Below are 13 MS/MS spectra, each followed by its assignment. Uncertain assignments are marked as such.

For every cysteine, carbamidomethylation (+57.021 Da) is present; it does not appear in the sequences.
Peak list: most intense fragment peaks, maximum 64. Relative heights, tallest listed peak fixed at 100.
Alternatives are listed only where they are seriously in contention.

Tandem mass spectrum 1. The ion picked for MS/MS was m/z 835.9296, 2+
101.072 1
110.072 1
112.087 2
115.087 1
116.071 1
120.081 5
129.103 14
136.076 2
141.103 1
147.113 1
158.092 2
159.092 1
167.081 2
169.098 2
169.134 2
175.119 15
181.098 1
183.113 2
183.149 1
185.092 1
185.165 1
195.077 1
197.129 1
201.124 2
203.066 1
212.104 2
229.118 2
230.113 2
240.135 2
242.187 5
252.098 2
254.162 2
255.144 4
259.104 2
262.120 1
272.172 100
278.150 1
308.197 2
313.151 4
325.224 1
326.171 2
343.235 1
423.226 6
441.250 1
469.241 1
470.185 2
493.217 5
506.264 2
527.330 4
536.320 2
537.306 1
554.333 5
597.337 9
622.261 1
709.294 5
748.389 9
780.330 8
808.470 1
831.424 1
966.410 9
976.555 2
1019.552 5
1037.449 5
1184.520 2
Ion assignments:
| m/z | ion |
|---|---|
| 175.12 | y1 +R |
| 272.17 | y2 +P |
| 597.34 | y5 +PLD |
| 1019.55 | y9 |
| 242.19 | b2 +LK |
| 343.24 | b3 +T |
| 158.09 | y1-NH3 |
| 254.16 | y2-H2O |
| 255.14 | y2-NH3 |
| 325.22 | b3-H2O |
| 554.33 | b5-H3PO4 |
| 976.56 | b9-H3PO4 |
| 537.31 | b10-H3PO4 2+ |
| 201.12 | LD-CO internal |
| 212.10 | TQ-H2O internal |
| 229.12 | LD internal |
| 230.11 | TQ internal |
| 308.20 | PPL internal |
| 326.17 | PLD internal |
| 423.23 | PPLD internal |
| 101.07 | imm(Q) |
| 112.09 | imm(R-NH3) |
Top candidate: LKTQT[Phospho]PPLDPLDPR, 98%
Chemical formula: C71H120N19O25P; Intensity explained: 60%

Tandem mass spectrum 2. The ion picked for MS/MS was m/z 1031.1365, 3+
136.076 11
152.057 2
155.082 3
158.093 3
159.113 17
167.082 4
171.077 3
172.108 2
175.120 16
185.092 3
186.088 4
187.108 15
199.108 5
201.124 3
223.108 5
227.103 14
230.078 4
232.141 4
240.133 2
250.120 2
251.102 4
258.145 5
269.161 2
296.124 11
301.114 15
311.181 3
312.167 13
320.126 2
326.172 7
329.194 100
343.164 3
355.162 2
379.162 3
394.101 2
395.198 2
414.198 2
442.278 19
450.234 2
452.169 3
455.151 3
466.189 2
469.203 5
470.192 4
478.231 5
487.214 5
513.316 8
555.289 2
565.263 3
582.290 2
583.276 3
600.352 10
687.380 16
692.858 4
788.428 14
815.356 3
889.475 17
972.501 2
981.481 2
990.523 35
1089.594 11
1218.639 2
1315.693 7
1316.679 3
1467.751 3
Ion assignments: nothing assigned
Top candidate: unassigned

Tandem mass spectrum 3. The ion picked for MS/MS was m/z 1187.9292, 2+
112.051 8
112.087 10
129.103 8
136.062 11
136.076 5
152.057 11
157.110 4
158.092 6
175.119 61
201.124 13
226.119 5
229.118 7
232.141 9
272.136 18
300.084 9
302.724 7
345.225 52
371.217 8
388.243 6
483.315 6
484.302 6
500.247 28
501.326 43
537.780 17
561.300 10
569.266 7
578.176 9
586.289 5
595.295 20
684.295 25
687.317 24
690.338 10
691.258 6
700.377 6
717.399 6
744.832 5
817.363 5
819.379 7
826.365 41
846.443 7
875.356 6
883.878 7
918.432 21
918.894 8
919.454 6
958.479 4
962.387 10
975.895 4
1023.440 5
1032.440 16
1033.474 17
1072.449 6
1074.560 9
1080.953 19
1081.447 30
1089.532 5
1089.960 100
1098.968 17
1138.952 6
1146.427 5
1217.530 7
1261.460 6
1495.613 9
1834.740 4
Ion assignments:
| m/z | ion |
|---|---|
| 175.12 | y1 +R |
| 232.14 | y2 +G |
| 345.23 | y3 +I |
| 561.30 | y5 +TD |
| 690.34 | y6 +E |
| 819.38 | y7 +E |
| 1033.47 | y9 +DV |
| 272.14 | b2 +RD |
| 500.25 | b4 +LD |
| 157.11 | y1-H2O |
| 158.09 | y1-NH3 |
| 1217.53 | y11-H3PO4 |
| 1495.61 | y13-H3PO4 |
| 569.27 | b5-H3PO4 |
| 684.30 | b6-H3PO4 |
| 962.39 | b8-H3PO4 |
| 1138.95 | p-H3PO4 2+ |
| 112.09 | imm(R-NH3) |
| 136.08 | imm(Y) |
Top candidate: RDLDS[Phospho]DYDS[Phospho]DDVEETDIGR, 99%
Chemical formula: C88H137N25O48P2; Intensity explained: 34%

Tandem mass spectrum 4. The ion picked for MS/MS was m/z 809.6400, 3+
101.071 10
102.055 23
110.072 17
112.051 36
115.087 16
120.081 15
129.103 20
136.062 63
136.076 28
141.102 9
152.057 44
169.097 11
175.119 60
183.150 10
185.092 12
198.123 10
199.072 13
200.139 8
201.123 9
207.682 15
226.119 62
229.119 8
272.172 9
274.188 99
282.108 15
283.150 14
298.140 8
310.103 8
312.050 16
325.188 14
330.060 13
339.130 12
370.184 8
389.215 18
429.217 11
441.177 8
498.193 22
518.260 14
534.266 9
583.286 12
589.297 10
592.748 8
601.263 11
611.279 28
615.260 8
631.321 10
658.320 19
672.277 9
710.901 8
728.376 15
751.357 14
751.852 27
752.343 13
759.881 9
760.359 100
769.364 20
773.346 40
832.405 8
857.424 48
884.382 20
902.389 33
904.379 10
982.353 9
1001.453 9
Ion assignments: nothing assigned
Top candidate: not identified

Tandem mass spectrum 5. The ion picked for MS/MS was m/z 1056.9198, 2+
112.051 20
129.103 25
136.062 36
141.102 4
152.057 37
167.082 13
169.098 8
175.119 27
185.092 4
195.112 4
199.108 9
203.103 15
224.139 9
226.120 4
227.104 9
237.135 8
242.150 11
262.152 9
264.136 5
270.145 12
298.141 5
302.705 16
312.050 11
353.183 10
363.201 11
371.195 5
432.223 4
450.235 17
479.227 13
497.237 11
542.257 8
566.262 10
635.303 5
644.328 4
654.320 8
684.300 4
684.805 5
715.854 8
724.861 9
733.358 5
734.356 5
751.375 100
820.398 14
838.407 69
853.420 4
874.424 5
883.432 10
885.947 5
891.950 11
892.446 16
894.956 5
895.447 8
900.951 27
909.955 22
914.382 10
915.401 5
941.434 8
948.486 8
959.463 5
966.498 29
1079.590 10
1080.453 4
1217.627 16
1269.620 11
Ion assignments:
| m/z | ion |
|---|---|
| 175.12 | y1 +R |
| 262.15 | y2 +S |
| 363.20 | y3 +T |
| 450.24 | y4 +S |
| 654.32 | y6 +GF |
| 751.38 | y7 +P |
| 838.41 | y8 +S |
| 966.50 | y9 +K |
| 1079.59 | y10 +I |
| 432.22 | y4-H2O |
| 733.36 | y7-H2O |
| 734.36 | y7-NH3 |
| 820.40 | y8-H2O |
| 948.49 | y9-H2O |
| 270.15 | b3-H2O |
| 371.20 | b4-H3PO4 |
Top candidate: SSLT[Phospho]S[Phospho]GS[Phospho]SSIKSPGFSTSR, 15%; alternatively SS[Phospho]LTS[Phospho]GS[Phospho]SSIKSPGFSTSR, 10%; alternatively S[Phospho]SLTS[Phospho]GSS[Phospho]SIKSPGFSTSR, 10%; alternatively S[Phospho]SLTS[Phospho]GSSS[Phospho]IKSPGFSTSR, 10%
The peaks do not settle the modification site.

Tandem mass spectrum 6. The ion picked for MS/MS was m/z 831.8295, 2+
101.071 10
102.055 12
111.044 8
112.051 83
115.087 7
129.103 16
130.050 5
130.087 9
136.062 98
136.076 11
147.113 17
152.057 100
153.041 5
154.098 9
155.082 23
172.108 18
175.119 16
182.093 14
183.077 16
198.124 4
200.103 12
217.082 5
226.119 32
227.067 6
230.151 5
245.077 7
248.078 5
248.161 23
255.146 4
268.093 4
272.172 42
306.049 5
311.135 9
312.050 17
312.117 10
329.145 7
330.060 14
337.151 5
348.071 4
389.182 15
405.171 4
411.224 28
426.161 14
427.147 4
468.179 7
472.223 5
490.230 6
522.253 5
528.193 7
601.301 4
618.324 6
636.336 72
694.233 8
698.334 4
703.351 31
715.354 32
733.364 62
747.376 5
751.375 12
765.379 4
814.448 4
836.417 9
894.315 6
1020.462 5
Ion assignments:
| m/z | ion |
|---|---|
| 147.11 | y1 +K |
| 248.16 | y2 +T |
| 411.22 | y3 +Y |
| 636.34 | y5 +PQ |
| 765.38 | y6 +E |
| 836.42 | y7 +A |
| 200.10 | b2 +QA |
| 329.15 | b3 +E |
| 129.10 | y1-H2O |
| 130.09 | y1-NH3 |
| 230.15 | y2-H2O |
| 522.25 | y4-NH3 |
| 618.32 | y5-H2O |
| 747.38 | y6-H2O |
| 1020.46 | y9-H3PO4 |
| 182.09 | b2-H2O |
| 183.08 | b2-NH3 |
| 311.14 | b3-H2O |
| 312.12 | b3-NH3 |
| 426.16 | b4-H2O |
| 427.15 | b4-NH3 |
| 528.19 | b5-NH3 |
| 101.07 | a1 |
| 172.11 | a2 |
| 389.18 | PQY internal |
| 490.23 | PQYT internal |
| 102.06 | imm(E) |
| 136.08 | imm(Y) |
Top candidate: QAEDTS[Phospho]DAEPQYTK, 95%
Chemical formula: C65H100N17O32P; Intensity explained: 35%

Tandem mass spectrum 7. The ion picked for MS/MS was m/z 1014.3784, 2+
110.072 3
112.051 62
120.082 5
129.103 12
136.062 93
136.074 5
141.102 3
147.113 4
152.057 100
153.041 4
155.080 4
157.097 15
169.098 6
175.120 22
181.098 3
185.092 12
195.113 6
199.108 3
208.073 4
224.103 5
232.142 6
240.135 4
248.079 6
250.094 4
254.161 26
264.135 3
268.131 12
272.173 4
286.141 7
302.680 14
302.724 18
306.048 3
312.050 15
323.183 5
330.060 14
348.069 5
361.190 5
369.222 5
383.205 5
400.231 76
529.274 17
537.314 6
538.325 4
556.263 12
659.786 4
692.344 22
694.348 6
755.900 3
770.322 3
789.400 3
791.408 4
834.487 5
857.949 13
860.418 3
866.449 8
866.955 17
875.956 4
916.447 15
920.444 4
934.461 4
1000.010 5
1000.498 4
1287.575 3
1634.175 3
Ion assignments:
| m/z | ion |
|---|---|
| 175.12 | y1 +R |
| 232.14 | y2 +G |
| 400.23 | y4 +PA |
| 529.27 | y5 +E |
| 692.34 | y6 +Y |
| 791.41 | y7 +V |
| 920.44 | y8 +E |
| 185.09 | b2 +SP |
| 286.14 | b3 +T |
| 383.21 | y4-NH3 |
| 268.13 | b3-H2O |
| 157.10 | a2 |
| 136.07 | imm(Y) |
Top candidate: SPTMQS[Phospho]DNS[Phospho]EVYEPAGR, 90%
Chemical formula: C76H120N22O37P2S; Intensity explained: 27%

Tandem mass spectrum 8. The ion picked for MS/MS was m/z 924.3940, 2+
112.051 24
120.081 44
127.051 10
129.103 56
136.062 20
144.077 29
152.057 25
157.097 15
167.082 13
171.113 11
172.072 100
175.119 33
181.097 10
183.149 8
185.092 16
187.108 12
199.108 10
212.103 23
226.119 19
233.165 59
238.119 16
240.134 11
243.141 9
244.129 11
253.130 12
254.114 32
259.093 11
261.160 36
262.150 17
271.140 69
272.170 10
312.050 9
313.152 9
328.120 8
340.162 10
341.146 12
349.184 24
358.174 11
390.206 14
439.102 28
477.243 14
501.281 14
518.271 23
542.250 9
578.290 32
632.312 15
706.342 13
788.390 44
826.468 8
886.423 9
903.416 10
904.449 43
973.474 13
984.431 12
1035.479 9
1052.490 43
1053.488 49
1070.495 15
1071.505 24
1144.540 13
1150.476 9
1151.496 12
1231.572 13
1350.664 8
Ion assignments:
| m/z | ion |
|---|---|
| 175.12 | y1 +R |
| 262.15 | y2 +S |
| 349.18 | y3 +S |
| 477.24 | y4 +Q |
| 578.29 | y5 +T |
| 706.34 | y6 +Q |
| 904.45 | y8 +PT |
| 261.16 | b2 +FL |
| 390.21 | b3 +E |
| 973.47 | y9-H3PO4 |
| 1144.54 | y11-H3PO4 |
| 1231.57 | y12-H3PO4 |
| 233.17 | a2 |
| 340.16 | QTQ-H2O internal |
| 358.17 | QTQ internal |
| 120.08 | imm(F) |
Top candidate: FLEESGNS[Phospho]PTQTQSSR, 99%
Chemical formula: C72H115N22O33P; Intensity explained: 29%

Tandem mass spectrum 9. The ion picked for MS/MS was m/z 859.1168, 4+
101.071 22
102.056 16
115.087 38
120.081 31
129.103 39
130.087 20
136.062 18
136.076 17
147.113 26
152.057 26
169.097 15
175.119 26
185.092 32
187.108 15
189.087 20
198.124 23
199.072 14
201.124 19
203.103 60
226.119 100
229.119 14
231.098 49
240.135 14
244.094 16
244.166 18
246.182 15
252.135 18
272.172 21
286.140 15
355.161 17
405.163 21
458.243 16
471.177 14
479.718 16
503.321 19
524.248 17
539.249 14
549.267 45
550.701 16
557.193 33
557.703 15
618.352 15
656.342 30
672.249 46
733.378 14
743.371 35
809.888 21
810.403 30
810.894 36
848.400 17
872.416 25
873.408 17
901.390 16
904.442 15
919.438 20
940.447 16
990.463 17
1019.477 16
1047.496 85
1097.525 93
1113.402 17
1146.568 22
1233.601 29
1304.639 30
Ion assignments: nothing assigned
Top candidate: not identified

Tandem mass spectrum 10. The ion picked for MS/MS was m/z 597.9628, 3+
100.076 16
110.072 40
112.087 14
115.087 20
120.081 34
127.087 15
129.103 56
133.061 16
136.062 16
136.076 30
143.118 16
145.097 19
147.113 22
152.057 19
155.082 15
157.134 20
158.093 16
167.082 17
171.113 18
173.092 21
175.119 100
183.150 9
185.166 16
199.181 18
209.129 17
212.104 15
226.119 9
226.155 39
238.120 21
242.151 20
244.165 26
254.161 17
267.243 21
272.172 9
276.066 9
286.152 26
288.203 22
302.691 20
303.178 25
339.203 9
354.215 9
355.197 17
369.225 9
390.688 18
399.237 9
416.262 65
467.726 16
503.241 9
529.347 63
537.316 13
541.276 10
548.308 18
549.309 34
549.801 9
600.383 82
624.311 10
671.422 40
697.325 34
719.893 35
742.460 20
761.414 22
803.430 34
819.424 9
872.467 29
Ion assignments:
| m/z | ion |
|---|---|
| 175.12 | y1 +R |
| 303.18 | y2 +Q |
| 416.26 | y3 +L |
| 529.35 | y4 +L |
| 600.38 | y5 +A |
| 671.42 | y6 +A |
| 742.46 | y7 +A |
| 719.89 | y14 2+ |
| 173.09 | b2 +AT |
| 158.09 | y1-NH3 |
| 286.15 | y2-NH3 |
| 399.24 | y3-NH3 |
| 761.41 | y15-H3PO4 2+ |
| 155.08 | b2-H2O |
| 145.10 | a2 |
| 112.09 | imm(R-NH3) |
Top candidate: ATT[Phospho]PRPGSSDAAALLQR, 70%; alternatively ATTPRPGSS[Phospho]DAAALLQR, 15%; alternatively ATTPRPGS[Phospho]SDAAALLQR, 15%
The peaks do not settle the modification site.

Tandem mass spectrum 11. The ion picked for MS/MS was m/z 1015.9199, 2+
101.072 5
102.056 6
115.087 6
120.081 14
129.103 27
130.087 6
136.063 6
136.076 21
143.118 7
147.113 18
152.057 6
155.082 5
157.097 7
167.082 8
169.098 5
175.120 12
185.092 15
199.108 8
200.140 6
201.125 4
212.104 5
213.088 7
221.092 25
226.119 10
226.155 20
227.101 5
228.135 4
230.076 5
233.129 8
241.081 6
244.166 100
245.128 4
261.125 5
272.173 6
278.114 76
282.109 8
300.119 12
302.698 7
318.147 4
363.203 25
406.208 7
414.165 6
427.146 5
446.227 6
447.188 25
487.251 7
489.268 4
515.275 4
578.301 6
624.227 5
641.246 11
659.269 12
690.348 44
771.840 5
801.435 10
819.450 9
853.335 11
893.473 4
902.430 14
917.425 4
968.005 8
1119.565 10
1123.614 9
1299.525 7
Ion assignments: nothing assigned
Top candidate: not identified

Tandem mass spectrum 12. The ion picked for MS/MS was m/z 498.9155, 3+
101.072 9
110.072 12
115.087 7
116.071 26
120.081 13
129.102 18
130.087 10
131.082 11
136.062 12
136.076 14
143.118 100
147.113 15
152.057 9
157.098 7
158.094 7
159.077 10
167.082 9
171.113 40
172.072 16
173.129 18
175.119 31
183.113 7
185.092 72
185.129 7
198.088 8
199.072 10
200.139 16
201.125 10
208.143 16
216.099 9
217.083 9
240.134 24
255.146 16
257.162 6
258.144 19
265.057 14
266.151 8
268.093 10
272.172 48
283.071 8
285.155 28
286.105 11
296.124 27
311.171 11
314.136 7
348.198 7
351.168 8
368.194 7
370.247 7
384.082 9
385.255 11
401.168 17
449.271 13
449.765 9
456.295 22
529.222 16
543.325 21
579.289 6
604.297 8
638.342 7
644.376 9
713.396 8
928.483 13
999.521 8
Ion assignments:
| m/z | ion |
|---|---|
| 175.12 | y1 +R |
| 272.17 | y2 +P |
| 385.26 | y3 +I |
| 456.30 | y4 +A |
| 543.33 | y5 +S |
| 644.38 | y6 +T |
| 171.11 | b2 +LG |
| 285.16 | b3 +N |
| 158.09 | y1-NH3 |
| 255.15 | y2-NH3 |
| 713.40 | y7-H3PO4 |
| 928.48 | y9-H3PO4 |
| 999.52 | y10-H3PO4 |
| 143.12 | a2 |
| 257.16 | a3 |
| 101.07 | imm(Q) |
Top candidate: LGNIASQS[Phospho]TSAIPR, 85%; alternatively LGNIAS[Phospho]QSTSAIPR, 15%
The peaks do not settle the modification site.
Chemical formula: C59H104N19O24P; Intensity explained: 38%

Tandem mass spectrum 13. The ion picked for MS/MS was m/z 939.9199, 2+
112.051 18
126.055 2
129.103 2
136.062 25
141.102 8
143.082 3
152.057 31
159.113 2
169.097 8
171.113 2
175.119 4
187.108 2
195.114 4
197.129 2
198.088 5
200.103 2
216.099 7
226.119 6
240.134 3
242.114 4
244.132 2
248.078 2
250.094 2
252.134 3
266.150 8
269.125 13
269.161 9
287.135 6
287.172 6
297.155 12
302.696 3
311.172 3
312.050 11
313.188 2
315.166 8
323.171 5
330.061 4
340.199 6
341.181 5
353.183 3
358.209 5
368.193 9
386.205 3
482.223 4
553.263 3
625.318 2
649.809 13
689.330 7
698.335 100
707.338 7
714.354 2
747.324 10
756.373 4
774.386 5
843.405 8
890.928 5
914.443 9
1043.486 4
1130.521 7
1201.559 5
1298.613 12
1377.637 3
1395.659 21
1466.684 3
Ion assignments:
| m/z | ion |
|---|---|
| 175.12 | y1 +R |
| 774.39 | y10 |
| 747.32 | y17 2+ |
| 216.10 | b3 +AGS |
| 315.17 | b4 +V |
| 386.21 | b5 +A |
| 756.37 | y10-H2O |
| 843.41 | y11-H3PO4 |
| 914.44 | y12-H3PO4 |
| 1043.49 | y13-H3PO4 |
| 1130.52 | y14-H3PO4 |
| 1201.56 | y15-H3PO4 |
| 1298.61 | y16-H3PO4 |
| 649.81 | y16-H3PO4 2+ |
| 1395.66 | y17-H3PO4 |
| 698.34 | y17-H3PO4 2+ |
| 198.09 | b3-H2O |
| 297.16 | b4-H2O |
| 368.19 | b5-H2O |
| 287.17 | a4 |
| 358.21 | a5 |
| 890.93 | p-H3PO4 2+ |
| 141.10 | AP-CO internal |
| 159.11 | SV-CO internal |
| 169.10 | AP internal |
| 171.11 | VA internal |
| 187.11 | SV internal |
| 195.11 | PP internal |
| 226.12 | GSV-H2O internal |
| 244.13 | GSV internal |
| 266.15 | APP internal |
| 353.18 | PPAS internal |
| 482.22 | PPASE internal |
| 553.26 | PPASEA internal |
Top candidate: AGSVAPPASEAS[Phospho]GGGGGGAVSR, 60%; alternatively AGSVAPPASEASGGGGGGAVS[Phospho]R, 40%
The peaks do not settle the modification site.

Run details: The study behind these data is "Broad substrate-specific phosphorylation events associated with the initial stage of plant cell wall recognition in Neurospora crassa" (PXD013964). Species sampled: Neurospora crassa. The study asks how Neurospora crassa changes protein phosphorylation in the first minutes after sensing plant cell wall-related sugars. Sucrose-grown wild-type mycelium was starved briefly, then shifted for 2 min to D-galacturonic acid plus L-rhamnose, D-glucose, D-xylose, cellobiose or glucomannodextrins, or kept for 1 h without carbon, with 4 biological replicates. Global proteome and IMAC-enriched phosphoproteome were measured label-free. The spectra were recorded on Q Exactive.